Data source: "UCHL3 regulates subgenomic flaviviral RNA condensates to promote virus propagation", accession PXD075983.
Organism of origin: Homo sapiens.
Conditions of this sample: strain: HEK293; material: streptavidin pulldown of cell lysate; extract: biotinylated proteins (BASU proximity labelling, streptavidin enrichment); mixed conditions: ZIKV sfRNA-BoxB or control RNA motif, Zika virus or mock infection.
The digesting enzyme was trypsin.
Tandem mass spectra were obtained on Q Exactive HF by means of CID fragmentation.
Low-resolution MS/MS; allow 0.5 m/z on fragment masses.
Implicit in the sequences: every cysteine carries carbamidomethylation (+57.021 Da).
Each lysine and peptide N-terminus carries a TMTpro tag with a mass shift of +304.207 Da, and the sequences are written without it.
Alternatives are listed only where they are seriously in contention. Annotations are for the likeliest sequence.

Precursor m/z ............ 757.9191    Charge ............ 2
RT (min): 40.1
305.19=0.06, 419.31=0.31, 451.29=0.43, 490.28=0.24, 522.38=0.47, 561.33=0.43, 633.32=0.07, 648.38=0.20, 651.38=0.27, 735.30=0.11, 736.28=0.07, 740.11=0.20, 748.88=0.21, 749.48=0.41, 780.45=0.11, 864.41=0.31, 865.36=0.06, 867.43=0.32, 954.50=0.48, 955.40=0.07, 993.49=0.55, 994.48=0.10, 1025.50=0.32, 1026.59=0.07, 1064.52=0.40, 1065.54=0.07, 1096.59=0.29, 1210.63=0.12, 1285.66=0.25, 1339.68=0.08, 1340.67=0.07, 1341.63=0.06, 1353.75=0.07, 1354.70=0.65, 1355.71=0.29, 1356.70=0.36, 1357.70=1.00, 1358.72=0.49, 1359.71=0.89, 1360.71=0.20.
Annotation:
- 419.31: b1
- 451.29: y1
- 490.28: b2
- 522.38: y2
- 561.33: b3
- 633.32: y3-H2O
- 648.38: b4
- 651.38: y3
- 735.30: b5
- 736.28: b5 M+1
- 748.88: parent-H2O²⁺
- 780.45: y4
- 864.41: b6
- 865.36: b6 M+1
- 867.43: y5
- 954.50: y6
- 955.40: y6 M+1
- 993.49: b7
- 994.48: b7 M+1
- 1025.50: y7
- 1026.59: y7 M+1
- 1064.52: b8
- 1065.54: b8 M+1
- 1096.59: y8
Top candidate: NAASSEEAK (0.99)
Elemental formula: C51[13C]14H109N13[15N]4O23; Precursor mass error: +0.2 ppm; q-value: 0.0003; Source protein: Homeobox protein cut-like 1 (CUX1, P39880); Observed mass: 1513.824 Da; Order taken from the database: none